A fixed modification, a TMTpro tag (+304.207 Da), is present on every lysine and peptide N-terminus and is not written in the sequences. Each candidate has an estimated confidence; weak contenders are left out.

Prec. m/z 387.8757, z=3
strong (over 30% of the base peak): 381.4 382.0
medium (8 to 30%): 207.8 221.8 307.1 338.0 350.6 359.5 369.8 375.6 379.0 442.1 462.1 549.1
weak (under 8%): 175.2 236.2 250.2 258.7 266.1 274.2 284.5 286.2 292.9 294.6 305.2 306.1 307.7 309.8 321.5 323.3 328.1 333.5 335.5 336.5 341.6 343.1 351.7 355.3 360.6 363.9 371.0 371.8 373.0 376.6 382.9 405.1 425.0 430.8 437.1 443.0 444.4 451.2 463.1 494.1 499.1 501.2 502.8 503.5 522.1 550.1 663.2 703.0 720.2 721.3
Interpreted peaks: b(1)(2+) at 221.8, y(2) at 274.2, b(3)(2+) at 307.1, b(4)(2+) at 350.6, b(5)(2+) at 379.0, parent-H2O(3+) at 382.0, y(3) at 405.1, b(1) at 442.1, b(1) isotope at 443.0, y(4) at 462.1, y(4) isotope at 463.1, b(7)(2+) at 494.1, y(5) at 549.1, y(5) isotope at 550.1, y(6) at 663.2, y(7) at 720.2, y(7) isotope at 721.3
Candidate: HGNSGMVR
Est. probability: 99%
Could also be: nothing close
Precursor mass error: +0.6 ppm
Explained intensity: 46%
Backbone bonds with an ion: 7 of 7
Protein's organism: Homo sapiens
Residues the ladder does not order: none

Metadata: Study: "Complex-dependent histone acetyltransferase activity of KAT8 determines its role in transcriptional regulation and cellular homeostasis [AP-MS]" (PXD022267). Species sampled: Homo sapiens. The study examines how the acetyltransferase KAT8 acts within the NSL and MSL complexes in human cells. For this interactome part, FLAG-tagged NSL complex members (KANSL2, KANSL3, KAT8) were immunoprecipitated from THP-1 cells and compared with parental THP-1 cells, four replicates each, multiplexed with TMTpro. Sample conditions: strain: THP-1; material: cells, anti-FLAG immunoprecipitate; treatment: anti-FLAG pull-down; mixed bait: parental, FLAG-KANSL2, FLAG-KANSL3, FLAG-KAT8. The peptides come from proteins digested with trypsin. Fragmentation: CID; instrument: Orbitrap Fusion Lumos. Fragment masses are of low resolution, good to about 0.5 m/z.